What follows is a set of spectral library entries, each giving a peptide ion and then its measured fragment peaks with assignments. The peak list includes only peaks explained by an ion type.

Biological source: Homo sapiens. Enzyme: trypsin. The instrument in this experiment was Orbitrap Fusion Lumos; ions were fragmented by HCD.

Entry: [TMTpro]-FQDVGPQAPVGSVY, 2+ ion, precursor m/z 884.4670
- 281.149: 11 y2
- 452.283: 16 b1
- 580.340: 17 b2
- 621.323: 32 y6
- 695.368: 76 b3
- 766.441: 11 a4
- 794.436: 92 b4
- 851.458: 100 b5
- 1076.568: 49 b7
- 1077.572: 61 b7 isotope
- 1147.605: 57 b8
Posterior probability: 0.99

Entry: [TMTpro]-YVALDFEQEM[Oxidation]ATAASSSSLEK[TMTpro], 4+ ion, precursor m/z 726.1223
- 120.081: 29 F immonium
- 173.092: 3 internal AT
- 173.128: 10 internal SL-CO
- 201.123: 3 internal SL
- 219.079: 4 internal M[Oxidation]A
- 229.118: 8 internal LD
- 240.098: 6 internal EQ-H2O
- 258.108: 12 internal EQ
- 259.075: 4 internal EM[Oxidation]-H2O
- 277.085: 5 internal EM[Oxidation]
- 277.118: 9 internal FE
- 281.680: 7 y2-H2O 2+
- 300.155: 6 internal ALD
- 305.214: 6 tag ion
- 392.145: 4 internal DFE
- 405.143: 5 internal QEM[Oxidation]
- 405.177: 3 internal FEQ
- 451.320: 79 y1
- 468.278: 15 b1
- 562.352: 13 y2-H2O
- 567.346: 31 b2
- 580.363: 100 y2
- 638.384: 55 b3
- 693.447: 23 y3
- 751.468: 32 b4
- 780.479: 17 y4
- 866.494: 85 b5
- 954.543: 8 y6
- 1013.563: 28 b6
- 1041.575: 8 y7
- 1112.612: 5 y8
- 1142.605: 38 b7
- 1270.666: 15 b8
- 1399.706: 13 b9
- 1546.739: 4 b10
Posterior probability: 0.99

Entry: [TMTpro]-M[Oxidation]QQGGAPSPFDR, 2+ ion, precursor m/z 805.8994
- 175.119: 11 y1
- 305.214: 1 tag ion
- 452.251: 2 b1
- 516.311: 1 b2-CH4SO
- 517.241: 3 y4-NH3
- 534.268: 4 y4
- 604.271: 1 y5-NH3
- 644.368: 2 b3-CH4SO
- 701.325: 2 y6-NH3
- 701.392: 1 b4-CH4SO
- 718.351: 5 y6
- 758.412: 2 b5-CH4SO
- 765.388: 3 b4
- 773.901: 100 precursor-CH4SO 2+
- 789.388: 1 y7
- 796.892: 1 precursor-H2O 2+
- 797.389: 1 precursor-NH3 2+
- 822.410: 1 b5
- 829.449: 5 b6-CH4SO
- 846.412: 2 y8
- 893.447: 4 b6
- 903.432: 5 y9
- 1013.533: 2 b8-CH4SO
- 1031.489: 2 y10
- 1077.533: 2 b8
- 1142.523: 2 y11-NH3
- 1159.547: 5 y11
- 1372.675: 3 b11-CH4SO
- 1436.675: 2 b11
Posterior probability: 0.99

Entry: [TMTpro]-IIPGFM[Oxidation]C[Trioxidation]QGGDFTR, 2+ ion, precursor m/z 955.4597
- 120.081: 1 F immonium
- 158.093: 1 y1-NH3
- 175.119: 13 y1
- 259.140: 3 y2-NH3
- 276.167: 16 y2
- 305.215: 10 tag ion
- 390.304: 22 a1
- 405.225: 2 y3-H2O
- 406.209: 1 y3-NH3
- 418.299: 96 b1
- 423.235: 33 y3
- 449.186: 6 internal PGFM[Oxidation]
- 503.389: 10 a2
- 531.383: 100 b2
- 538.262: 13 y4
- 577.274: 1 y5-H2O
- 595.284: 16 y5
- 634.295: 5 y6-H2O
- 635.281: 1 y6-NH3
- 652.305: 92 y6
- 685.457: 3 b4
- 728.238: 3 internal PGFM[Oxidation]C[Trioxidation]Q
- 762.353: 9 y7-H2O
- 763.338: 13 y7-NH3
- 780.364: 39 y7
- 804.531: 3 a5
- 832.526: 6 b5
- 915.563: 4 b6-CH4SO
- 931.357: 5 y8
- 979.561: 7 b6
- 1315.536: 26 y12-CH4SO
- 1361.524: 2 y12-H2O
- 1379.535: 17 y12
Posterior probability: 0.90